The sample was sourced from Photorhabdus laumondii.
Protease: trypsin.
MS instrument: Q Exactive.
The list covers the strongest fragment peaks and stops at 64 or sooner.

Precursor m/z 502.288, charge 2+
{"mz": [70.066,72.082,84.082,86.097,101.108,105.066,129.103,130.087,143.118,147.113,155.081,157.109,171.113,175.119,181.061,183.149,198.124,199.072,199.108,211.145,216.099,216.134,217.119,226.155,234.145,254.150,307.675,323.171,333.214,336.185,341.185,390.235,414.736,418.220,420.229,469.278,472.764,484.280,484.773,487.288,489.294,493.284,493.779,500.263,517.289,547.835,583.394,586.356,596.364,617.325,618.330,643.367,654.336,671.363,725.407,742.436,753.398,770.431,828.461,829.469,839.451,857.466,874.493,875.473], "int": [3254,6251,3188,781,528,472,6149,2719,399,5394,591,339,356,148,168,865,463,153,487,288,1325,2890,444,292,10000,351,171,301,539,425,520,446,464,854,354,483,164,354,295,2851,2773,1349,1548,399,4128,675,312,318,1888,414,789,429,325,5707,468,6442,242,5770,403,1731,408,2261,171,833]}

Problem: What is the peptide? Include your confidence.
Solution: RFNVPGVSK
Reliability: 99%

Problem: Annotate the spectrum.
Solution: imm P at 70.07, imm V at 72.08, imm K-NH3 at 84.08, imm K at 101.11, y1-H2O at 129.10, y1-NH3 at 130.09, y1 at 147.11, int. PG at 155.08, y2-H2O at 216.13, y2-NH3 at 217.12, y2 at 234.15, int. VPG at 254.15, b5++ at 307.68, y3 at 333.21, b6++ at 336.19, int. PGVS at 341.19, y4 at 390.24, b3 at 418.22, b8-H2O++ at 420.23, y5-H2O at 469.28, y5 at 487.29, a4 at 489.29, parent-H2O++ at 493.28, parent-NH3++ at 493.78, b4-NH3 at 500.26, b4 at 517.29, y6 at 586.36, a6 at 643.37, b6-NH3 at 654.34, b6 at 671.36, a7 at 742.44, b7-NH3 at 753.40, b7 at 770.43, a8 at 829.47, b8-H2O at 839.45, b8 at 857.47

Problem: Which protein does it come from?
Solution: Large ribosomal subunit protein bL31 (rpmE, Q7MYC6), residues 63 to 71.

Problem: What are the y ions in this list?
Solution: y1, y2, y3, y4, y5 and y6.

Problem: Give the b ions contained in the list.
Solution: b3, b4, b5, b6, b7 and b8.